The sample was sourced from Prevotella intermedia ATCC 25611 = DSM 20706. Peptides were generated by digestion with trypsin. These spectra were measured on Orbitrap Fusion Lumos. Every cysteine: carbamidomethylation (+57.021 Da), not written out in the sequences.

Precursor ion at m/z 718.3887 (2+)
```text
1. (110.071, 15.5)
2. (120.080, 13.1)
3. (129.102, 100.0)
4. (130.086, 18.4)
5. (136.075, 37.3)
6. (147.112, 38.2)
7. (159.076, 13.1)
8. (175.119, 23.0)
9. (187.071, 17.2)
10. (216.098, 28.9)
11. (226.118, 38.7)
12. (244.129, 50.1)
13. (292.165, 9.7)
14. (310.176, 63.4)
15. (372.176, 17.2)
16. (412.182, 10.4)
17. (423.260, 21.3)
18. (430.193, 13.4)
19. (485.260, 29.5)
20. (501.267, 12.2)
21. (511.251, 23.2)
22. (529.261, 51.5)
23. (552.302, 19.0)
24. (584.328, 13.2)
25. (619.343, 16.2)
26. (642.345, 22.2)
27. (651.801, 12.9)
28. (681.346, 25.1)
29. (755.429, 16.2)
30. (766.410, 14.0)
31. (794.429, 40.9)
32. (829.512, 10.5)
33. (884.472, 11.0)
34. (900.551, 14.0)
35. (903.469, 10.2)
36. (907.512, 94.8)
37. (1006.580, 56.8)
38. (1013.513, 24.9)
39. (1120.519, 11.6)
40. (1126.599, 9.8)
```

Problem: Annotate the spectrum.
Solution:
129.102 y1-H2O
130.086 y1-NH3
136.075 Imm-Y
147.112 y1
159.076 a2
187.071 b2
244.129 int. DK
292.165 y2-H2O
310.176 y2
372.176 int. LEE
412.182 b4-H2O
423.260 y3
430.193 b4
485.260 int. LLEE
501.267 a5
511.251 b5-H2O
529.261 b5
552.302 y4
642.345 b6
681.346 y5
755.429 b7
794.429 y6
884.472 b8
907.512 y7
1006.580 y8
1013.513 b9
1126.599 b10

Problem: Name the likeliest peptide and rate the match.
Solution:
* GEDKVLLEEIYK (confidence 99%)
Likely co-fragmented peptide: TNFDQLLQAGCHFGHLHR, charge 3, m/z 717.68; its peaks: y1 175.119, b2 216.098, y5 619.343, y6 766.410, y7 903.469, y9 1120.519